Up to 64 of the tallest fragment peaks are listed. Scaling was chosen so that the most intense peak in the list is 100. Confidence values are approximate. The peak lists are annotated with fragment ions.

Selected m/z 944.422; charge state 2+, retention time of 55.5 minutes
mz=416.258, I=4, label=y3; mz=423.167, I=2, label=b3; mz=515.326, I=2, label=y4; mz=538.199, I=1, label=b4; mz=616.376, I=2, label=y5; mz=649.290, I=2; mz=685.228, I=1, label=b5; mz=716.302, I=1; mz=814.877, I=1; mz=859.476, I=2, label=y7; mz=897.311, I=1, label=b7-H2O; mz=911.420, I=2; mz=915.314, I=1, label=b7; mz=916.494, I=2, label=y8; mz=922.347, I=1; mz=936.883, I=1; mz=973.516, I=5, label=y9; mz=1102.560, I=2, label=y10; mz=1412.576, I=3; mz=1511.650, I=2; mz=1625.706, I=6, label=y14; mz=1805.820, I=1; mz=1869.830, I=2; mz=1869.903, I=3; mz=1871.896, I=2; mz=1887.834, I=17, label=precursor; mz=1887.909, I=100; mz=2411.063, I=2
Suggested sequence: VYC(cam)DM(ox)TEGGGWTVLQR
ID confidence: confident, 99%
Alternatives: n/a
Explained intensity: 28%; Cleavages seen: 11 of 15; Residues whose order the peaks leave open: V1-Y2, G10-W11, L14-R16

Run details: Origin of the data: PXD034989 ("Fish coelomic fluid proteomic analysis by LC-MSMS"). The digest was prepared with trypsin. Source instrument: timsTOF Pro.